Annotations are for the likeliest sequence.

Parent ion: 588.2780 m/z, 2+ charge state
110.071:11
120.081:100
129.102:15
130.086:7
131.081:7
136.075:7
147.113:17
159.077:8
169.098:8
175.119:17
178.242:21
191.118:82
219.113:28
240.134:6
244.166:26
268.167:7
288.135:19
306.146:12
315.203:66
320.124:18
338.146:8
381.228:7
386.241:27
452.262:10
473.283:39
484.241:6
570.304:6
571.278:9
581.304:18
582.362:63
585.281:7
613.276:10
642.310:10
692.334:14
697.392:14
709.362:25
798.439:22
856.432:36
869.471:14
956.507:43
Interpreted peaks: 147.11 y1+, 244.17 y2+, 381.23 y3+, 452.26 y4+, 581.30 y5+, 709.36 y6+, 856.43 y7+, 320.12 b3+, 129.10 y1-H2O+, 130.09 y1-NH3+, 692.33 y6-NH3+, 338.15 internal EAH, 110.07 imm. H, 120.08 imm. F
What it could be:
1. DGFFQEAHPK, near certain, 99%
Mods: none; Precursor error: +0.6 ppm

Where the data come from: The sample was sourced from Moorella thermoacetica ATCC 39073. Sample conditions: strain: ATCC 39073. The protein sample was treated with trypsin for digestion. MS instrument: Orbitrap Fusion Lumos | fragmentation: HCD.